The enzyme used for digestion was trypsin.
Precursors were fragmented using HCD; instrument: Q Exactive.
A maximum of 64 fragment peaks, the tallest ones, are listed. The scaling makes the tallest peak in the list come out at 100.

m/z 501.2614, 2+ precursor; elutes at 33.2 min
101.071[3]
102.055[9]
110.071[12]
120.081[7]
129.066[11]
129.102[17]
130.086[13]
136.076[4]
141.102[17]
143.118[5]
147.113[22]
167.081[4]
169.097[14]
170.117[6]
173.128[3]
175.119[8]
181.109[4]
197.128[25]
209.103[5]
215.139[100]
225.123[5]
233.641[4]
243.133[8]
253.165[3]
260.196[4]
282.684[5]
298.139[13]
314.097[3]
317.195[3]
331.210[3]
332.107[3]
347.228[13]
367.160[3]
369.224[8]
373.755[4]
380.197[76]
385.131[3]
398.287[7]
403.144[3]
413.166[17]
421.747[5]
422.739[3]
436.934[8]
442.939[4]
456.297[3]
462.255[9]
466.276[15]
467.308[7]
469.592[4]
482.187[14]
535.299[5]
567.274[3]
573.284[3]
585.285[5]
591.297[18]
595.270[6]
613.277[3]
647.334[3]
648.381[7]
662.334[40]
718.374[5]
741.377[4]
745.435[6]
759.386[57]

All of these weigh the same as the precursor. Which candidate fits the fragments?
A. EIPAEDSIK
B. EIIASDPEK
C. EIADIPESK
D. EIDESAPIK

A
Compare the matched b and y ions: 9 for A, 4 for B, 4 for C and 5 for D.

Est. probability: 0.99
Marked peaks: 102.055 a1, 129.102 y1-H2O, 130.086 y1-NH3, 141.102 internal PA-CO, 147.113 y1, 169.097 internal PA, 215.139 a2, 225.123 b2-H2O, 243.133 b2, 260.196 y2, 298.139 internal PAE, 314.097 internal EDS-H2O, 332.107 internal EDS, 347.228 y3, 380.197 y7++, 403.144 internal AEDS, 413.166 internal PAED, 462.255 y4, 573.284 y5-H2O, 591.297 y5, 613.277 internal PAEDSI, 662.334 y6, 741.377 y7-H2O, 759.386 y7